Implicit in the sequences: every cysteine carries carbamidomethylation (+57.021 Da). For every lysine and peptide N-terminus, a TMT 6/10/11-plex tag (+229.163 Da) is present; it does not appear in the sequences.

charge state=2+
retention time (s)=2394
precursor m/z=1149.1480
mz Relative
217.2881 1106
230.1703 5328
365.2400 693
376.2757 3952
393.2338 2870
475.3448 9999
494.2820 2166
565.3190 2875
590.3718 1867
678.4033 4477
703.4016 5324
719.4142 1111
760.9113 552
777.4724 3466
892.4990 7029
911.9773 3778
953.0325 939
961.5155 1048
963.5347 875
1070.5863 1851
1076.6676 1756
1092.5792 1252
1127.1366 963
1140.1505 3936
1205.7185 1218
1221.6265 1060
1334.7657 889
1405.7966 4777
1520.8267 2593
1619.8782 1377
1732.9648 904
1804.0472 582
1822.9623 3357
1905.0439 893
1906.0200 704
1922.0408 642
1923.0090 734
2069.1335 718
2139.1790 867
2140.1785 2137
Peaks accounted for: 230.1703 -> cleaved tag, 365.2400 -> a1, 376.2757 -> y1, 393.2338 -> b1, 475.3448 -> y2, 494.2820 -> b2, 565.3190 -> b3, 590.3718 -> y3, 678.4033 -> b4, 703.4016 -> y8 2+, 719.4142 -> y4, 760.9113 -> y9 2+, 777.4724 -> b5, 892.4990 -> b6, 911.9773 -> b12 2+, 953.0325 -> y13 2+, 961.5155 -> b13 2+, 963.5347 -> b7, 1076.6676 -> y5, 1092.5792 -> b8, 1140.1505 -> precursor-H2O 2+, 1205.7185 -> y6, 1221.6265 -> b9, 1334.7657 -> y7, 1405.7966 -> y8, 1520.8267 -> y9, 1619.8782 -> y10, 1732.9648 -> y11, 1822.9623 -> b12, 1905.0439 -> y13
Plausible peptides:
1. YTALVDAEEKEDVK	very high
Chemical formula: C94[13C]12H172N19[15N]3O33
Theoretical neutral mass: 2296.2771 Da
Share of listed intensity explained: 89%
Backbone bonds with an ion: 13 of 13
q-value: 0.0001
Taxon: Rattus norvegicus
Residues whose order the peaks leave open: none

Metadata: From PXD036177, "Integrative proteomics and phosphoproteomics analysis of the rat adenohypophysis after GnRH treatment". Sample: Rattus norvegicus. Conditions of this sample: material: adenohypophysis; multiplexed conditions: negative control and GnRH (gonadorelin) treated. Digestion was done with trypsin. Fragment spectra were generated by HCD and measured on Q Exactive HF.